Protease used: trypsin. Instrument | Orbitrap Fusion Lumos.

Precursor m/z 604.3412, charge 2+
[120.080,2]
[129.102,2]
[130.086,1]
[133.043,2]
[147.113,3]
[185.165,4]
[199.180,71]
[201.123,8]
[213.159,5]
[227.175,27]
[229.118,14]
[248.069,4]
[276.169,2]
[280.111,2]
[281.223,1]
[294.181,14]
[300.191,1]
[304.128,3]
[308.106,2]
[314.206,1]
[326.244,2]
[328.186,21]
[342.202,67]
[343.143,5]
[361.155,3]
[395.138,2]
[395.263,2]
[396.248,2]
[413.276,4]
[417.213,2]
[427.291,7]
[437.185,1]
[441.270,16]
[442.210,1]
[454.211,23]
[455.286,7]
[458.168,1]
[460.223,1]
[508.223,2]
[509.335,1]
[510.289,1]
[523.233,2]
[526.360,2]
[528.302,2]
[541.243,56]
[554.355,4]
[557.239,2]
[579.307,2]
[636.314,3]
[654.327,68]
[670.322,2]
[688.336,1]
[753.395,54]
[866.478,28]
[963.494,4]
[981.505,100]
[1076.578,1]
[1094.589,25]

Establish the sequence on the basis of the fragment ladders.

The precursor appears at m/z 604.3412 with charge 2+; its neutral mass is 1206.668 Da.

y ladder (C-terminus first), start = water + proton (19.018):
y1 147.113: +128.095 = K
y2 294.181: +147.068 = F
y3 454.211: +160.030 = C(+57.02)
y4 541.243: +87.032 = S
y5 654.327: +113.084 = L/I
y6 753.395: +99.068 = V
y7 866.478: +113.083 = L/I
y8 981.505: +115.027 = D
y9 1094.589: +113.084 = L/I
Subtracting the last y ion from MH+: 113.09 = L/I

b series from the N-terminal end, starting value H+ (1.007):
b2 227.175: +226.168 = a gap consistent with L/I + L/I
b3 342.202: +115.027 = D
b4 455.286: +113.084 = L/I
b5 554.355: +99.069 = V

Sequence matched: ILDLVISC[Carbamidomethyl]FK (theoretical mass 1206.668 Da). The mass differences alone cannot distinguish L from I.

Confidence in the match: near certain, 99%
Interpreted peaks: {"F immonium": 120.080, "y1-18": 129.102, "y1-17": 130.086, "C(cam) immonium": 133.043, "y1": 147.113, "int LV-28": 185.165, "a2": 199.180, "int IS": 201.123, "int LV": 213.159, "b2": 227.175, "int LD": 229.118, "int SC[Carbamidomethyl]": 248.069, "y2-18": 276.169, "int C[Carbamidomethyl]F-28": 280.111, "y2": 294.181, "int VIS": 300.191, "int C[Carbamidomethyl]F": 308.106, "a3": 314.206, "int LVI": 326.244, "int DLV": 328.186, "b3": 342.202, "int ISC[Carbamidomethyl]-18": 343.143, "int ISC[Carbamidomethyl]": 361.155, "int SC[Carbamidomethyl]F": 395.138, "int LVIS": 413.276, "a4": 427.291, "y3-17": 437.185, "int LDLV": 441.270, "y3": 454.211, "b4": 455.286, "int VISC[Carbamidomethyl]": 460.223, "int ISC[Carbamidomethyl]F": 508.223, "y4-18": 523.233, "a5": 526.360, "y4": 541.243, "b5": 554.355, "y5-18": 636.314, "y5": 654.327, "y6": 753.395, "y7": 866.478, "y8-18": 963.494, "y8": 981.505, "y9-18": 1076.578, "y9": 1094.589}